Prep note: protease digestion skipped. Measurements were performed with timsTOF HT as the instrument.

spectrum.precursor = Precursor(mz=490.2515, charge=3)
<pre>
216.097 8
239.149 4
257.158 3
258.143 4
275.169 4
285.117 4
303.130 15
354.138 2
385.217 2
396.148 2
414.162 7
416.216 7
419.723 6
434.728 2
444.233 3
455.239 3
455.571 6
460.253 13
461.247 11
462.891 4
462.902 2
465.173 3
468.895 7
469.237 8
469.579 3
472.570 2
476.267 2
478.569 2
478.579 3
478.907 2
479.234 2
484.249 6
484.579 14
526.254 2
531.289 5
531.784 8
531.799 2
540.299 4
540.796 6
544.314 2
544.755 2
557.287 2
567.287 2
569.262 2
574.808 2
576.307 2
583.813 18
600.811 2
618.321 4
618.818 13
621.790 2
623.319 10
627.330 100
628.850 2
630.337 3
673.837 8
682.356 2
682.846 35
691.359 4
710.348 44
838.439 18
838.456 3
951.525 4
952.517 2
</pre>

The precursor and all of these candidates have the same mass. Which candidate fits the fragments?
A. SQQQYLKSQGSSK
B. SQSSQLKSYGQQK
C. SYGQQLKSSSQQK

SQSSQLKSYGQQK, labeled B. Ion types: b and y; matched: 3 for A, 14 for B and 2 for C.

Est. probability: 0.99
Interpreted peaks: y11++ 627.330, y6 710.348, y12-NH3++ 682.846, y7 838.439, y10++ 583.813, b3 303.130, p-NH3+++ 484.579, y11-NH3++ 618.818, y4 460.253, y5 623.319, y9-NH3++ 531.784, b2 216.097, SSQL internal 416.216, p-H2O+++ 484.249, y7++ 419.723, y9-H2O++ 531.289, y11-H2O++ 618.321, y8 951.525, y12++ 691.359, y2 275.169, y9++ 540.299, y2-NH3 258.143, b3-H2O 285.117, y8++ 476.267, y12-H2O++ 682.356, y10-H2O++ 574.808, y3-H2O 385.217